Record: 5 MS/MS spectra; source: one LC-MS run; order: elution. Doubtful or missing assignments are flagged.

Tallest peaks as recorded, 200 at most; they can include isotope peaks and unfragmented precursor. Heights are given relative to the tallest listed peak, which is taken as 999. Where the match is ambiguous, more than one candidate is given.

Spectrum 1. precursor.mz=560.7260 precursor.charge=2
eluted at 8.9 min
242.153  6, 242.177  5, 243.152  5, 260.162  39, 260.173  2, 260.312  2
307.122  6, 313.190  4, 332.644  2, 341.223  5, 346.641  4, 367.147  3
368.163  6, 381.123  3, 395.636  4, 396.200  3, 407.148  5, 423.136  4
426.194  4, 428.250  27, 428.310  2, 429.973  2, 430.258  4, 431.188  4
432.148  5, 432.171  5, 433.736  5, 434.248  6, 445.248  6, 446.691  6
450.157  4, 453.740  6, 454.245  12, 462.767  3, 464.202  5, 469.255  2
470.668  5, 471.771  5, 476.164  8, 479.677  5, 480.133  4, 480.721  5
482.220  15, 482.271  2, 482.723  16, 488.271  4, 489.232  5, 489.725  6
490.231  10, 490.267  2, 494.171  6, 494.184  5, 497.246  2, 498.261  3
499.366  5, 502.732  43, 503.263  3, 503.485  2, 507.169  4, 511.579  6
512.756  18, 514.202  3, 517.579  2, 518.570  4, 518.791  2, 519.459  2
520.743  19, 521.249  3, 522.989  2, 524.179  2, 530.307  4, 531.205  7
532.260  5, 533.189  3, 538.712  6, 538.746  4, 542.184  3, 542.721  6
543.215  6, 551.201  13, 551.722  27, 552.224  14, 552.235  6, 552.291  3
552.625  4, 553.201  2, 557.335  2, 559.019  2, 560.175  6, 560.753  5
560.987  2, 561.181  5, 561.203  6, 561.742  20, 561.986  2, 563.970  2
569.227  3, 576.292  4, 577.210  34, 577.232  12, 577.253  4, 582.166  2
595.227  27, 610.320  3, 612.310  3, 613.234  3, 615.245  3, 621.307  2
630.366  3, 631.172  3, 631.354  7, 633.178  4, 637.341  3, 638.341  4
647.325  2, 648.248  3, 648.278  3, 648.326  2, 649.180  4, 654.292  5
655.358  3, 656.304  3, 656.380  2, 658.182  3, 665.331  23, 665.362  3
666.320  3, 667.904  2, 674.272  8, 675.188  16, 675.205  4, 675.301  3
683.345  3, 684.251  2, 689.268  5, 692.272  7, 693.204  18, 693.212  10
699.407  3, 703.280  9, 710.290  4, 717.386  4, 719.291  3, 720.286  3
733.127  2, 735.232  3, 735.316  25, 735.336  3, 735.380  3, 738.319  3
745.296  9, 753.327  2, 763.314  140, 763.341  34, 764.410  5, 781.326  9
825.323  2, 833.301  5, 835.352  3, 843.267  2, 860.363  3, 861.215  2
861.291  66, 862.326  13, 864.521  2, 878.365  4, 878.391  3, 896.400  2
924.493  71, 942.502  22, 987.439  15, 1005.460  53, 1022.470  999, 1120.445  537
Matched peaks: none
Interpretation: no reliable match

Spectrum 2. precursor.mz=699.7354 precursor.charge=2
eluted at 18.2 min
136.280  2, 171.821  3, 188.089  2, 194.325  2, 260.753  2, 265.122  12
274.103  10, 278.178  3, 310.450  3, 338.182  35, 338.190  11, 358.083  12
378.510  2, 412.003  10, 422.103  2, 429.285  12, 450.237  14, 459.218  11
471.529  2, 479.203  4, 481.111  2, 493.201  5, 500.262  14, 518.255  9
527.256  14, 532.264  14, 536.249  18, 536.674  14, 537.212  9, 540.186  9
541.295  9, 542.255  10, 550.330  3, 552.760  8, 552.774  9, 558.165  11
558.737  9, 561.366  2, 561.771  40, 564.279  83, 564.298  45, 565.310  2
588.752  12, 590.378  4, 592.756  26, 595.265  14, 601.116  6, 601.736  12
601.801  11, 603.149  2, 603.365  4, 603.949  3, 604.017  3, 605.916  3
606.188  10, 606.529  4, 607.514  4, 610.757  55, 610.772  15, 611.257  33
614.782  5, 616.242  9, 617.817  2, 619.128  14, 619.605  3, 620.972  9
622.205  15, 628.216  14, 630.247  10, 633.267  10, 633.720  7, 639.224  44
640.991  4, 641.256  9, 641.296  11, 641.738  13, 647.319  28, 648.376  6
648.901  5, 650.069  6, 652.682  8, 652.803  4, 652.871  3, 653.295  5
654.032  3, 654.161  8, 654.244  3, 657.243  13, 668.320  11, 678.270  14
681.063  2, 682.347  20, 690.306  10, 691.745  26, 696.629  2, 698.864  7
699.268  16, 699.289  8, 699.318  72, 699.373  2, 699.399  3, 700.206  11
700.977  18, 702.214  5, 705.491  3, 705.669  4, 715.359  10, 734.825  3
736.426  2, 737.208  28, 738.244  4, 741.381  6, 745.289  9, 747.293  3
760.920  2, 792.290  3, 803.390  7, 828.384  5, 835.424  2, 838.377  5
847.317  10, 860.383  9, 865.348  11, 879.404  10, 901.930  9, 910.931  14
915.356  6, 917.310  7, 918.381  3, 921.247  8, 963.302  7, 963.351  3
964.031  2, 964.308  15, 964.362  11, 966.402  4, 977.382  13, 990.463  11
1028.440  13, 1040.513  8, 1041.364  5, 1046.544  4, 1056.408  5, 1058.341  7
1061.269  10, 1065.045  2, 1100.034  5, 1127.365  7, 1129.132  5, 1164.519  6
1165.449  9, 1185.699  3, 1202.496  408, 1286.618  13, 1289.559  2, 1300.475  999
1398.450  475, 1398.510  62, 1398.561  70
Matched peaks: none
Interpretation: none found

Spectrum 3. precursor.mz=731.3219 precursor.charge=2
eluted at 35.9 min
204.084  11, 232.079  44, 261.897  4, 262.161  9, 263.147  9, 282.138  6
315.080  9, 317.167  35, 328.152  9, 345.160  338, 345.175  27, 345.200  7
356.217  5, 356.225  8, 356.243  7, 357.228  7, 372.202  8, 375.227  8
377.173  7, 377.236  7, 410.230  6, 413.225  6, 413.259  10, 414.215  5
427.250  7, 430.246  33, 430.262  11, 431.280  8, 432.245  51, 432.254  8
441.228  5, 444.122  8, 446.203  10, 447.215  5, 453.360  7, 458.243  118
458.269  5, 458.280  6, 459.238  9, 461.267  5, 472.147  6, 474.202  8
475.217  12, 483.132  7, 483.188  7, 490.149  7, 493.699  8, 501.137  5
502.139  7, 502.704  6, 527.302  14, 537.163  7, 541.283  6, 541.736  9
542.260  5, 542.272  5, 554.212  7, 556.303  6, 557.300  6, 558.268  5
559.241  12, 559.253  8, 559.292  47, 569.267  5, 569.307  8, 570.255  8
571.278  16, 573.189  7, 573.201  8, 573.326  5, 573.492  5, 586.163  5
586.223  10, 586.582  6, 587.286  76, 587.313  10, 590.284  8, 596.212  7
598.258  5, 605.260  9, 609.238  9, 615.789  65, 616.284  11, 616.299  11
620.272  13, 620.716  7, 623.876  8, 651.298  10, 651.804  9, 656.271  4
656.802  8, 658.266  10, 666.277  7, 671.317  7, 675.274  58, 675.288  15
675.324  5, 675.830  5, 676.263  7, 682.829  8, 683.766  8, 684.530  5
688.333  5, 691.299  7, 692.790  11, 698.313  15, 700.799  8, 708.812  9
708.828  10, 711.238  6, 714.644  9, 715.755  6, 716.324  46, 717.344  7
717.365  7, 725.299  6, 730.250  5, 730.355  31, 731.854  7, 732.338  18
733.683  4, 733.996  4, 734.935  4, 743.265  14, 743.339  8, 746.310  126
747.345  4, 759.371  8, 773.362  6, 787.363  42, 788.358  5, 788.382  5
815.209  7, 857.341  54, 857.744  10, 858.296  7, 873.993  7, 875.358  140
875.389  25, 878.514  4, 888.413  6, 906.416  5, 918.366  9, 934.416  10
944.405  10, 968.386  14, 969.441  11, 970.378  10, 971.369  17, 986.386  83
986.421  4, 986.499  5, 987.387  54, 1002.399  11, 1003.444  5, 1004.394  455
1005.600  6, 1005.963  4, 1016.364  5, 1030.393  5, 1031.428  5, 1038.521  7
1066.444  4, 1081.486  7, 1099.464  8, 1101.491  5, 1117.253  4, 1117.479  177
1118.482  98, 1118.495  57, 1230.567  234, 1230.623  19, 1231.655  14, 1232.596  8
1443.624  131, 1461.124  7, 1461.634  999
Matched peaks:
m/z 493.699: y7-H2O²⁺
m/z 502.704: y7²⁺
m/z 569.267: b5-NH3
m/z 658.266: y4-NH3
m/z 675.288: y4
m/z 746.310: y5
m/z 857.341: y6-H2O
m/z 875.358: y6
m/z 986.386: y7-H2O
m/z 987.387: y7-H2O 13C
m/z 1004.394: y7
Interpretation: QAEKEEAEY[+79.9663]RK isolated at M+1
Confidence: 25%

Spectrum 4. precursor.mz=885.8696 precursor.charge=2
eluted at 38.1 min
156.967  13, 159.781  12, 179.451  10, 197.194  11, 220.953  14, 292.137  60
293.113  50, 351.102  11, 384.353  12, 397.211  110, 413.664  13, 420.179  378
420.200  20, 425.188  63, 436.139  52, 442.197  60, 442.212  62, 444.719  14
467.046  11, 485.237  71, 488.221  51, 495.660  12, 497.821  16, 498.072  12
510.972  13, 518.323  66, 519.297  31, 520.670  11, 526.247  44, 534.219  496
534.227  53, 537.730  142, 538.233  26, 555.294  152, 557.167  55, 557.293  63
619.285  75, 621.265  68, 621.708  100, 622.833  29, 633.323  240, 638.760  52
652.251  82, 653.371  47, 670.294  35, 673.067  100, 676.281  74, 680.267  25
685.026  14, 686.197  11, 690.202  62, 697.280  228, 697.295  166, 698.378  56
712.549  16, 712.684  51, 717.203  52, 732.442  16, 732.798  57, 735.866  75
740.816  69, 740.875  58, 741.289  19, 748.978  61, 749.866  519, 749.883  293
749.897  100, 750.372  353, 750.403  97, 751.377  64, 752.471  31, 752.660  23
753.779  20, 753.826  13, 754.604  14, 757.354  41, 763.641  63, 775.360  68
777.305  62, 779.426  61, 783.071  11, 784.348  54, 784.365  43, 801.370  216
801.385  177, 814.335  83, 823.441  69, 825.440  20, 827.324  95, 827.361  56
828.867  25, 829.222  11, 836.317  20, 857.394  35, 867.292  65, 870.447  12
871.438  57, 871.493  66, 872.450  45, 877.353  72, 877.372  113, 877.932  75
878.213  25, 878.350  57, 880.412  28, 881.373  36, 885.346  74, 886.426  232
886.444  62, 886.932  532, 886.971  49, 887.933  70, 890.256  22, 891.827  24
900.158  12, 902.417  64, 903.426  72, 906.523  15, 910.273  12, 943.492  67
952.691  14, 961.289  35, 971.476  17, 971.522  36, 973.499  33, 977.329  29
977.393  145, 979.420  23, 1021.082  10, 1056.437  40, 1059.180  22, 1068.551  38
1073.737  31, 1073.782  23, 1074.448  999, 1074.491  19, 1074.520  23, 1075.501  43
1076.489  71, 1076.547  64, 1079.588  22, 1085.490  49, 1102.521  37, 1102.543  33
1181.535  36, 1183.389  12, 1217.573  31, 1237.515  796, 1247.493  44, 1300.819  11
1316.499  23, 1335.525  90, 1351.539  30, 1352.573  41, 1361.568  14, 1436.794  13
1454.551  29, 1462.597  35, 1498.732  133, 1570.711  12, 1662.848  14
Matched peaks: none
Interpretation: not identified

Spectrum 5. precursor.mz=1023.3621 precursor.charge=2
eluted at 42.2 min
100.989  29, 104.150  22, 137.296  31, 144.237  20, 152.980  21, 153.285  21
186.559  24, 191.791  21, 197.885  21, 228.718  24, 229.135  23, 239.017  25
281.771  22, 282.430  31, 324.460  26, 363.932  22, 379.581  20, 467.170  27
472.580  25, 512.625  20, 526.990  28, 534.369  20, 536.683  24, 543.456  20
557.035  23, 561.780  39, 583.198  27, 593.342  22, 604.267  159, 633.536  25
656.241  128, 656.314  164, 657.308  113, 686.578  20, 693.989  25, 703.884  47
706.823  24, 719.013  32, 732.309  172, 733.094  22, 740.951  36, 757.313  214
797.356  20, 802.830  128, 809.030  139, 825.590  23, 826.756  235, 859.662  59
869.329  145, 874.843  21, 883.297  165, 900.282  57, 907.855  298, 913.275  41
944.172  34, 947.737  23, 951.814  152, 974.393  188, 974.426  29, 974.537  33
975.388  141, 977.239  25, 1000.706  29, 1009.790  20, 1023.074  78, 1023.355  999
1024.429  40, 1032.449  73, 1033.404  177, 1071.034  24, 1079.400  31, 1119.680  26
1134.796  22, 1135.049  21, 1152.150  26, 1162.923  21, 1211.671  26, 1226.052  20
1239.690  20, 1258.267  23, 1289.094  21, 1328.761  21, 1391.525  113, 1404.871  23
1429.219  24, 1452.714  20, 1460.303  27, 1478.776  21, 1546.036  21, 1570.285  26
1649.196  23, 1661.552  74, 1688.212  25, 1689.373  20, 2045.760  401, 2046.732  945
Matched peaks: none
Interpretation: unknown

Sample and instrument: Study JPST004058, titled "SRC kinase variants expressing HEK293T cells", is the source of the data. Organism of origin: Homo sapiens. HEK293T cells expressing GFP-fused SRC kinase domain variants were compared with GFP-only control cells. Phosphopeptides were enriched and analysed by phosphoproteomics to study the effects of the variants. Recorded for this sample: strain: HEK293T; material: cell lysate; extract: TiO2 phosphopeptide enrichment. Protein cleavage by trypsin.